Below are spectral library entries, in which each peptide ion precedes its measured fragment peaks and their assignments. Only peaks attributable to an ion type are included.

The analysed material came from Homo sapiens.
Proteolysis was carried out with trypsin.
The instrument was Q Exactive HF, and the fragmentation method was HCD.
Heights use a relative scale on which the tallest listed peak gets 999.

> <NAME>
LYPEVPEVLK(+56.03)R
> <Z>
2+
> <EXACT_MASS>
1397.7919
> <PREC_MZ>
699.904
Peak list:
797.490,999 "y6"|227.103,669 "int(PE)"|326.172,363 "int(PEV)"|1122.655,261 "y9"|249.160,171 "a2"|
896.559,165 "y7"|136.076,145 "Y immonium"|561.830,111 "y9++"|199.109,105 "int(PE-CO)"|399.248,87 "y6++"|
175.119,67 "y1"|1025.602,61 "y8"|448.785,48 "y7++"|277.156,44 "b2"|571.395,42 "y4"|
270.219,34 "int(LK(+56.03)-CO)"|472.322,17 "y3"|780.459,17 "y6-NH3"|439.257,17 "int(PEVL)"|298.213,13 "int(LK(+56.03))"|
489.236,13 "int(YPEV)"|390.165,12 "int(YPE)"|342.212,11 "y2-NH3"|359.241,10 "y2"
Reliability: 90%

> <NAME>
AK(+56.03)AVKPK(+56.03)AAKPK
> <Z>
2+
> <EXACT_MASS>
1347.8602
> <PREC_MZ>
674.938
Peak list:
244.166,999 "y2"|327.203,769 "b3"|129.103,616 "y1-H2O"|795.510,545 "y7"|256.166,472 "b2"|
1105.716,335 "b10"|552.350,312 "int(PK(+56.03)AAK)"|1093.709,262 "y10"|923.606,220 "y8"|226.155,213 "y2-H2O"|
977.617,212 "b9"|426.271,180 "b4"|424.258,129 "int(PK(+56.03)AA)"|1022.682,113 "y9"|353.220,105 "int(PK(+56.03)A)"|
906.579,105 "b8"|282.183,101 "int(PK(+56.03))"|239.139,93 "b2-NH3"|147.113,88 "y1"|639.418,84 "y11++"|
398.276,75 "a4"|200.140,70 "int(AK)"|372.263,69 "y3"|547.363,67 "y10++"|665.935,56 "parent-H2O++"|
666.427,55 "parent-NH3++"|651.424,55 "b6"|601.890,54 "b11++"|835.545,52 "b7"|228.172,51 "a2"|
355.237,47 "y3-NH3"|462.309,43 "y8++"|299.209,43 "a3"|481.316,41 "int(KPK(+56.03)A)"|514.334,39 "y5"|
554.365,36 "b5"|443.299,35 "y4"
Reliability: 90%